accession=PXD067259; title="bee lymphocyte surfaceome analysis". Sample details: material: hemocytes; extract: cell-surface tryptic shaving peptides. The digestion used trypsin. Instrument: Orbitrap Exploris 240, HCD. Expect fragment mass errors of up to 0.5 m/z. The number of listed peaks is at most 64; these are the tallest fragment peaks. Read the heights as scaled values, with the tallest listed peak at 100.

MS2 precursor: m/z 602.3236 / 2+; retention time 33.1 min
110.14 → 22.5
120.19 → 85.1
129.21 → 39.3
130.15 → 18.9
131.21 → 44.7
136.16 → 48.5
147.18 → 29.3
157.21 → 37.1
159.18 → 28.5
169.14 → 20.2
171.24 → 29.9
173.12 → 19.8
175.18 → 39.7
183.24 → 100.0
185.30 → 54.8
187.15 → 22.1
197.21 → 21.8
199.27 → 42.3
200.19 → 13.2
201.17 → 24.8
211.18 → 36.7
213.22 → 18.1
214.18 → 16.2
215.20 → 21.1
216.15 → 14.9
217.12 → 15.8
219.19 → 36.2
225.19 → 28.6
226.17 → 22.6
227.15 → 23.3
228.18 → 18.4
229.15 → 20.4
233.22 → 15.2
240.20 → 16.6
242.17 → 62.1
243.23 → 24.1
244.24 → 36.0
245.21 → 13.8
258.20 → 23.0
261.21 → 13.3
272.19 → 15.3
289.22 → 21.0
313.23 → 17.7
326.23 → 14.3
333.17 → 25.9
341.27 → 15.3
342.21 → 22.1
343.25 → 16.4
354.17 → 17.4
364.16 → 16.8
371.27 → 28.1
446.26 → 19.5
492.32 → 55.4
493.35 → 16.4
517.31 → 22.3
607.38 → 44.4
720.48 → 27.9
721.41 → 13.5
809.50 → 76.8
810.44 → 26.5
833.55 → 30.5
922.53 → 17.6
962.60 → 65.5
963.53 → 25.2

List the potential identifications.
IQELIDSVMR
How sure: 0.99
Close rivals: none

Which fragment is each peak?
157.21 (y1-H2O), 175.18 (y1), 225.19 (b2-NH3), 242.17 (b2), 289.22 (y2-NH3), 354.17 (b3-NH3), 371.27 (b3), 492.32 (y4), 493.35 (y4+i), 607.38 (y5), 720.48 (y6), 721.41 (y6+i), 833.55 (y7), 962.60 (y8), 963.53 (y8+i)

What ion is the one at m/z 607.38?
The ion y5 accounts for m/z 607.38: the last 5 residues (DSVMR), charge 1+.